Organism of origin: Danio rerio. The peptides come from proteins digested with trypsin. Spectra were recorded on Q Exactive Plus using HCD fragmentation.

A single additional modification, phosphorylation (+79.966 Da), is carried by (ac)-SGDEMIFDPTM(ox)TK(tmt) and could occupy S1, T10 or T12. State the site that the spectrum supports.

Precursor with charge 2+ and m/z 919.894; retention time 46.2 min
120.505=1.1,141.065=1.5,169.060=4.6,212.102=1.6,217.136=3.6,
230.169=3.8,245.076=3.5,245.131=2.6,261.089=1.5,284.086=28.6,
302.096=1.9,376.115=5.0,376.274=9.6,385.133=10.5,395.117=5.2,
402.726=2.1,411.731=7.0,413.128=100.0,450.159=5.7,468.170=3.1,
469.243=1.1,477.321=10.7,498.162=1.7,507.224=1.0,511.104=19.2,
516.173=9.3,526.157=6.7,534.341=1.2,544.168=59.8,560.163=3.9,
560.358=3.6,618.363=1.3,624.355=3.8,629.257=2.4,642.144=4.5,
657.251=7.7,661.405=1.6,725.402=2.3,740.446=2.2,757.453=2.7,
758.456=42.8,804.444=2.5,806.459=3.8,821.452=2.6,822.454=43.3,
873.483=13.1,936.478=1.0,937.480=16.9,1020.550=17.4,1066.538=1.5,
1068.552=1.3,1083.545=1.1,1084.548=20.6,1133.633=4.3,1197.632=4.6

Modification site S1, peptide (ac)-S(ph)GDEMIFDPTM(ox)TK(tmt). S1, not T10, is consistent with b4 at 511.104, y5 at 822.454 and y7 at 1084.548. b4 at 511.104, y5 at 822.454 and y7 at 1084.548 will fit S1 but will not fit T12.

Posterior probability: 0.99
Fragment assignments:
- b2-H3PO4, 169.060
- int MI-CO, 217.136
- whole tag, 230.169
- int DE, 245.076
- int MI, 245.131
- int EM, 261.089
- b3-H3PO4, 284.086
- int GDE, 302.096
- int DEM, 376.115
- y1, 376.274
- b4-H3PO4, 413.128
- y6^2+, 469.243
- y2, 477.321
- int MIFD, 507.224
- b4, 511.104
- b5-H3PO4, 544.168
- y3-CH4SO, 560.358
- y3, 624.355
- b5, 642.144
- b6-H3PO4, 657.251
- y4-CH4SO, 661.405
- y4, 725.402
- y5-CH4SO, 758.456
- y5-H2O, 804.444
- y5, 822.454
- y6-CH4SO, 873.483
- y6, 937.480
- y7-CH4SO, 1020.550
- y7-H2O, 1066.538
- y7, 1084.548
- y8-CH4SO, 1133.633
- y8, 1197.632